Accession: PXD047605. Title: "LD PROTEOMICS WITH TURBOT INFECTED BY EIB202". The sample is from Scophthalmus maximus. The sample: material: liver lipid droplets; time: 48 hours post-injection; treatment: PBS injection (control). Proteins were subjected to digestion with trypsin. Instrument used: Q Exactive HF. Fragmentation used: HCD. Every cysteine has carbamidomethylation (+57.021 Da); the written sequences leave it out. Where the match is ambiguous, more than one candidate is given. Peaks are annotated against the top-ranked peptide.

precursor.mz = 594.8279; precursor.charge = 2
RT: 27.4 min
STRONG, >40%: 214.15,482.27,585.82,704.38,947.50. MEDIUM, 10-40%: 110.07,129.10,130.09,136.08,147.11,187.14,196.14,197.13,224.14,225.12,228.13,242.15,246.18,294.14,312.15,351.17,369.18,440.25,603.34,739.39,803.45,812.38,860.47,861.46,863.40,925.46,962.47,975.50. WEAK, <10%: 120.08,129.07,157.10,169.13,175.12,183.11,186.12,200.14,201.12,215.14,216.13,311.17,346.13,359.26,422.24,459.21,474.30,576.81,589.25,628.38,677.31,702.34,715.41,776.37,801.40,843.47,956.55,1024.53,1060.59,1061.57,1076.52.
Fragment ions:
y1-H2O	129.10
y1-NH3	130.09
y1	147.11
int(GV)	157.10
int(LS-H2O)	183.11
int(LS)	201.12
a2	214.15
b2-H2O	224.14
b2-NH3	225.12
b2	242.15
y2	246.18
b3-H2O	311.17
b3-NH3	312.15
int(TED)	346.13
y3	359.26
b4-NH3	369.18
int(TEDI)	459.21
p-H2O++	585.82
y5	603.34
y6	704.38
y7	803.45
b8-H2O	812.38
y8	860.47
b9-H2O	925.46
y9	947.50
b10-H2O	1024.53
y10	1060.59
Interpretation: QLSGVTEDIVK
Reliability: 99%
PTMs: none; Elemental formula: C51H89N13O19; Mass error: +1.2 ppm; Bonds covered: 9 of 10; Observed mass: 1187.641 Da; Termini: one end was not made by the enzyme; Residues the ladder does not order: E7-D8